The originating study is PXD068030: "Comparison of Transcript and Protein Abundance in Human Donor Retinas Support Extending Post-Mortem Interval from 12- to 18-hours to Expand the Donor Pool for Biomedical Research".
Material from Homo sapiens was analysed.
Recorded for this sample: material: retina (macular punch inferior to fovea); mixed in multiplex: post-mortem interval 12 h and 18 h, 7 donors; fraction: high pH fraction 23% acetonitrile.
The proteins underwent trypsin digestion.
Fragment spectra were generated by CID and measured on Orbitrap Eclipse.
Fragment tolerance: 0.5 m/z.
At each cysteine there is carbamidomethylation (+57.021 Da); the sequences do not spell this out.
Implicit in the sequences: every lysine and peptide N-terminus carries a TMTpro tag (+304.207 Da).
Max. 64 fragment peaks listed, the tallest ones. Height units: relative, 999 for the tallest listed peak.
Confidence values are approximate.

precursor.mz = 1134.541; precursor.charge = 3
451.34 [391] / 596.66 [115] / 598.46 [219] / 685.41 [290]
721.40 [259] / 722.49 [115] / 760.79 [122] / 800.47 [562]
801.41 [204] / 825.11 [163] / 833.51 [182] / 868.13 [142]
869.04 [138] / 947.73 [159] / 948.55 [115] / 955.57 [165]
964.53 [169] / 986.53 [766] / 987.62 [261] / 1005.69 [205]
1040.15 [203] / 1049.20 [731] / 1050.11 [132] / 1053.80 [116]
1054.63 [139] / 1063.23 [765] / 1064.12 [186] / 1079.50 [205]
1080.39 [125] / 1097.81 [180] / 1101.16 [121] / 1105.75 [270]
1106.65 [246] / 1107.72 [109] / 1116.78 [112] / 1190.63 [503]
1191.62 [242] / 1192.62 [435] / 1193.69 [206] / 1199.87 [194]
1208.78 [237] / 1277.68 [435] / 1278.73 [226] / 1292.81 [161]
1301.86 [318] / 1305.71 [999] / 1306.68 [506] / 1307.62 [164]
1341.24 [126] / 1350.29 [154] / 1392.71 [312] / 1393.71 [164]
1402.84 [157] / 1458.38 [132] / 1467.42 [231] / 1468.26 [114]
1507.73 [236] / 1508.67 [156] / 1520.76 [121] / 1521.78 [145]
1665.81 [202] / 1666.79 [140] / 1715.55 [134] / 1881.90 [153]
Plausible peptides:
  ADMVNEDLLSDGTSENESGFWDSFK: 0.99
PTMs: only the fixed ones | Intensity explained: 78% | Bonds covered: 16 of 24 | Protein match: UDP-glucose:glycoprotein glucosyltransferase 1 (UGGT1, Q9NYU2) | Protein positions: 1213-1237 | Observed mass: 3400.601 Da | Order taken from the database: A1-V4, N5-E6, G12-T13, S14-E15, N16-E17, G19-F20
Marked peaks: 451.34: y1 | 598.46: y2 | 685.41: y3 | 800.47: y4 | 986.53: y5 | 1190.63: y7 | 1277.68: y8 | 1520.76: y10 | 760.79: y10^2 | 1005.69: y15^2 | 1049.20: y16^2 | 1105.75: y17^2 | 1341.24: y21^2 | 721.40: b4 | 964.53: b6 | 1079.50: b7 | 1192.62: b8 | 1305.71: b9 | 1392.71: b10 | 1507.73: b11 | 1665.81: b13 | 833.51: b13^2 | 1881.90: b15 | 1063.23: b17^2 | 1208.78: b20^2 | 1301.86: b21^2 | 1402.84: b23^2 | 1040.15: y16-18^2 | 1292.81: b21-18^2 | 1350.29: b22-18^2 | 722.49: b4 M+1 | 801.41: y4 M+1 | 987.62: y5 M+1 | 1080.39: b7 M+1 | 1191.62: y7 M+1 | 1193.69: b8 M+1 | 1278.73: y8 M+1 | 1306.68: b9 M+1 | 1393.71: b10 M+1 | 1508.67: b11 M+1 | 1666.79: b13 M+1